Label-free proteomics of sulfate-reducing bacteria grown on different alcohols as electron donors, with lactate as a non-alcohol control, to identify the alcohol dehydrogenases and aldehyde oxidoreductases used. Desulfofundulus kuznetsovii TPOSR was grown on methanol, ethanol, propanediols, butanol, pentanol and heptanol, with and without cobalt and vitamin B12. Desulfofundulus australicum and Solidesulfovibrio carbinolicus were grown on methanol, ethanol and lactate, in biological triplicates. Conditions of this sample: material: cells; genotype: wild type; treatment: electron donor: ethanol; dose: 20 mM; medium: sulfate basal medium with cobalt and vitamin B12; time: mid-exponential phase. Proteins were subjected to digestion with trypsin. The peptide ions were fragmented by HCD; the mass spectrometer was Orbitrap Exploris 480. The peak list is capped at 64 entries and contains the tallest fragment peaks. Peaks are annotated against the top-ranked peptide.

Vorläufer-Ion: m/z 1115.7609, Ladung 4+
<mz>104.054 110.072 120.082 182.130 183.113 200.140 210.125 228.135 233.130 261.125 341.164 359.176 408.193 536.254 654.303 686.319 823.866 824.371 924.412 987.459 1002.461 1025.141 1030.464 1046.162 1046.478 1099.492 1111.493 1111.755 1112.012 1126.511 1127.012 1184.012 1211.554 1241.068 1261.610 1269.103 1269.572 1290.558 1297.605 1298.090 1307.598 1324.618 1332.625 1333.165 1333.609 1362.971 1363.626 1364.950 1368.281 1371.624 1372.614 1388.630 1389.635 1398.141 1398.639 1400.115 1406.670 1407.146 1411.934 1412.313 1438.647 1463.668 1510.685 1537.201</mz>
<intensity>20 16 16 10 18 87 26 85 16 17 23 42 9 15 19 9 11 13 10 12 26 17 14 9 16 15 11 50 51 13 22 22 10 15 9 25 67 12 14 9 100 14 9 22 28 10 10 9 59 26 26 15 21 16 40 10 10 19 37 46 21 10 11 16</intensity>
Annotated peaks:
- 104.054: Imm-M
- 110.072: Imm-H
- 120.082: Imm-F
- 200.140: a2
- 210.125: b2-H2O
- 228.135: b2
- 261.125: y2-NH3
- 341.164: b3-H2O
- 359.176: b3
- 408.193: PYF internal
- 536.254: PYFQ internal
- 654.303: y14++
- 823.866: y17++
- 824.371: y17++ isotope
- 924.412: y9
- 987.459: y20++
- 1111.493: parent-NH3++++
- 1126.511: y22++
- 1127.012: y22++ isotope
- 1184.012: y23++
- 1290.558: y14-NH3
- 1307.598: y14
- 1371.624: b11-NH3
- 1388.630: b11
- 1389.635: b11 isotope
- 1398.141: y27-NH3++
- 1398.639: b23-H2O++
- 1438.647: y15
Candidate sequences: {"QVMPYYDRYTAPYFQGIDYDVVEHAMPGGATSSSQEGAMK": 0.90}
Monoisotopic mass: 4458.9872 Da
Precursor error: +6.1 ppm
Cleavages seen: 10 of 39
Protein match: Pyruvate carboxylase (C3Y92_12890, A0A4P6HN69)
Location: 825-864
Residues whose order the peaks leave open: Q1-V2, P4-A11, P12-I17, Y19-D20, V21-E23, H24-A25, P27-T31, S32-K40